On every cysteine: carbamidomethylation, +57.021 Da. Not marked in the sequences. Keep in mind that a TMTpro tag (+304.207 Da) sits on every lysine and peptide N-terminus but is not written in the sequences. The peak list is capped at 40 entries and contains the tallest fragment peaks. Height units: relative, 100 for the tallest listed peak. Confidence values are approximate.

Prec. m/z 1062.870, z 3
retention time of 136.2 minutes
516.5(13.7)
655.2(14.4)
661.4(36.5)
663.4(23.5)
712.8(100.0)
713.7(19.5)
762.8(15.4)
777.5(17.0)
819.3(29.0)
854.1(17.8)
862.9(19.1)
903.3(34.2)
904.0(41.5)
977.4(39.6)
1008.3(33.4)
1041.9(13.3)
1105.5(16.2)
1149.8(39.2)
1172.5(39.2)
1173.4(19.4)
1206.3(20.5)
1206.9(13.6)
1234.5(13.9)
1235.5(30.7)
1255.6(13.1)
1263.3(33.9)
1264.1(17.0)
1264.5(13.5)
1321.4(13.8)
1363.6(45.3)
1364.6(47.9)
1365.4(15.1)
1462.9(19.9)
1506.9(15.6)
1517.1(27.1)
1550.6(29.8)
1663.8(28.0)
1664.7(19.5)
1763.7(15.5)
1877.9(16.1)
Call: AAVDFSNYHDVNSVEESEIIFDLLR (prob. 0.99)
Modifications: only the fixed ones | Elemental formula: C136[13C]7H217N33[15N]2O47 | Theoretical neutral mass: 3185.5842 Da | Explained intensity: 70% | Backbone bonds with an ion: 16 of 24 | From protein: Rod cGMP-specific 3',5'-cyclic phosphodiesterase subunit alpha (Pde6a, P27664) | Position in protein: 42-66 | Peptide ends: one end was not made by the enzyme
What each peak is:
516.5 → y(4)
655.2 → b(9)(2+)
661.4 → b(4)
663.4 → y(5)
712.8 → b(10)(2+)
762.8 → b(11)(2+)
819.3 → b(12)(2+)
854.1 → b(13)-H2O(2+)
862.9 → b(13)(2+)
903.3 → b(14)-H2O(2+)
977.4 → b(15)(2+)
1008.3 → y(17)(2+)
1041.9 → b(16)(2+)
1105.5 → y(9)
1149.8 → b(18)(2+)
1172.5 → b(8)
1173.4 → b(8) 13C
1206.3 → b(19)(2+)
1234.5 → y(10)
1321.4 → y(22)(2+)
1363.6 → y(11)
1364.6 → y(11) 13C
1506.9 → b(24)(2+)
1663.8 → y(14)
1664.7 → y(14) 13C
1877.9 → y(16)

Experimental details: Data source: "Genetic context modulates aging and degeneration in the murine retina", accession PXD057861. Sample: Mus musculus. The protease used was trypsin. Instrument: Orbitrap Eclipse; fragmentation: CID. Fragment tolerance: 0.5 m/z.